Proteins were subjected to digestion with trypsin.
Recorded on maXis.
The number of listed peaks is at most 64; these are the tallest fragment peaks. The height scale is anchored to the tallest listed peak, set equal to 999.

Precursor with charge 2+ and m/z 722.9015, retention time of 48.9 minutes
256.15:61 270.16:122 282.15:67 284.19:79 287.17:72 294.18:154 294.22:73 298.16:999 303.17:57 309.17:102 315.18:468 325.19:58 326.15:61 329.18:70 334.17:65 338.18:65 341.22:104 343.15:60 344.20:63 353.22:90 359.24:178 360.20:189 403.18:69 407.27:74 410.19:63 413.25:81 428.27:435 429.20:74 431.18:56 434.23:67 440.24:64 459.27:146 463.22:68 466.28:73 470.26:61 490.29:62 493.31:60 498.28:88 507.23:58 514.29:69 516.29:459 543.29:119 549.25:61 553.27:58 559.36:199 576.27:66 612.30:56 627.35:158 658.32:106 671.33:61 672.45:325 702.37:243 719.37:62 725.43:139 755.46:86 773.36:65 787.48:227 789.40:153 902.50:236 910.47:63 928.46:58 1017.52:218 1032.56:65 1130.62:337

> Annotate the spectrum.
298.16 -> b2-NH3+; 315.18 -> b2+; 359.24 -> y3+; 428.27 -> b3+; 431.18 -> DDIS internal; 543.29 -> b4+; 559.36 -> y5+; 658.32 -> b5+; 672.45 -> y6+; 773.36 -> b6+; 787.48 -> y7+; 902.50 -> y8+; 1017.52 -> y9+; 1130.62 -> y10+

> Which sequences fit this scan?
WKLDDDISIIAR
Posterior probability: 99%

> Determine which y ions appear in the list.
y3, y5, y6, y7, y8, y9 and y10.